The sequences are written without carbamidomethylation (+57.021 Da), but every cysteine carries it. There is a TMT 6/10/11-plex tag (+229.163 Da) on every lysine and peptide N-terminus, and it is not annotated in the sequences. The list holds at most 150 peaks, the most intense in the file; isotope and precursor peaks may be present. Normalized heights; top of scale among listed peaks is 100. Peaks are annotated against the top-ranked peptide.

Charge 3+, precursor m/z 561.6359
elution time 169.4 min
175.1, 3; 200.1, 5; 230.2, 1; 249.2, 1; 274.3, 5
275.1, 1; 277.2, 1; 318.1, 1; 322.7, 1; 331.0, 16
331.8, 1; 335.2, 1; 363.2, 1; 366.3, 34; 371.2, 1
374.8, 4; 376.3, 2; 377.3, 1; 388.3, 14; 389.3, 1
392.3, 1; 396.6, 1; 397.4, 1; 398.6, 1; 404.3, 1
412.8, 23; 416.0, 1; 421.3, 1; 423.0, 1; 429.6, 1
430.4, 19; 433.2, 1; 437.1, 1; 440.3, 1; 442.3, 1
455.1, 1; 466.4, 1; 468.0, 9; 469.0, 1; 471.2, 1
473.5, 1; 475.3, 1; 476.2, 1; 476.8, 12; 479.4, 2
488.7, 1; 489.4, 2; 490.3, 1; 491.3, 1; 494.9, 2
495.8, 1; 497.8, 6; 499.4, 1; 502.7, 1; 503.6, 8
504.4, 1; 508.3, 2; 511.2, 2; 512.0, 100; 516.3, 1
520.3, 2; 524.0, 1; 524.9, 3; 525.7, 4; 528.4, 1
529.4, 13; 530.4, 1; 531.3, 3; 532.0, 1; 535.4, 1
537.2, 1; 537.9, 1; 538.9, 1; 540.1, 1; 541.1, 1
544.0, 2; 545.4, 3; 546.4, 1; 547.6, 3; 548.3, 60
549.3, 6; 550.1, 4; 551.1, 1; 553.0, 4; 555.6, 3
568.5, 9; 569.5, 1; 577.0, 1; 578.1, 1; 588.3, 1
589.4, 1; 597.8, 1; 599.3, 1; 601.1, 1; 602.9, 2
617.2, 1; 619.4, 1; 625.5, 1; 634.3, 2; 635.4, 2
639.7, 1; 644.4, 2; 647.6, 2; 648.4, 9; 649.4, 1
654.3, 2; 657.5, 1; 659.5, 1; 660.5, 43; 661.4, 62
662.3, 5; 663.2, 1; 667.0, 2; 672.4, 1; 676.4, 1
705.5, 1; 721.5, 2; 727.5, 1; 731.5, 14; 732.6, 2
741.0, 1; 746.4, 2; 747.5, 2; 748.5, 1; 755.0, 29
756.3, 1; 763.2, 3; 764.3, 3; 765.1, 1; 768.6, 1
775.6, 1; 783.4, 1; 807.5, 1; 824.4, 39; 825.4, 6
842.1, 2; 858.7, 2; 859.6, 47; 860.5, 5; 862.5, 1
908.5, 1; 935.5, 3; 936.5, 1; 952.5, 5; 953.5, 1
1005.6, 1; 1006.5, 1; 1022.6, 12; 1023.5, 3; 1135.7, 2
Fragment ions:
175.1  y1
274.3  y2
388.3  y3
548.3  y4
661.4  y5
824.4  y6
412.8  y6 2+
952.5  y7
476.8  y7 2+
430.4  b2
529.4  b3
660.5  b4
731.5  b5
366.3  b5 2+
859.6  b6
1022.6  b7
512.0  b7 2+
568.5  b8 2+
648.4  b9 2+
755.0  b11 2+
531.3  y4-NH3
644.4  y5-NH3
935.5  y7-NH3
331.0  b4 2+ or y5 2+
389.3  y3 M+1
530.4  b3 M+1
549.3  y4 M+1
662.3  y5 M+1
732.6  b5 M+1
825.4  y6 M+1
860.5  b6 M+1
936.5  y7-NH3 M+1
953.5  y7 M+1
Rank 1: LSVMAQYLCNVR - high, 99%
Modified residues: only the fixed ones | Elemental formula: C70[13C]4H124N19[15N]O20S2 | Monoisotopic mass: 1681.8847 Da | Mass error: +0.7 ppm | Matched intensity: 78% | Cleavages seen: 10 of 11 | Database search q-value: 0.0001 | Protein: Dimethyladenosine transferase 1, mitochondrial (TFB1M, Q8WVM0) | Measured neutral mass: 1681.886 Da | Stretches of unproven order: L1-S2

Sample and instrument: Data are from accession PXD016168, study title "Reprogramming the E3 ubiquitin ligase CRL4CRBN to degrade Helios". The sample under study is from Homo sapiens. The sample: run type: fraction series; strain: Jurkat; material: cells; health: T-cell acute lymphoblastic leukemia cell line; time: 4 hours; tmt channels: vehicle (DMSO) x3, ALV1 1 µM, ALV2 1 µM; fraction: 8. Proteolysis: trypsin. Setup: Orbitrap Fusion Lumos, CID. Fragment masses are of low resolution, good to about 0.5 m/z.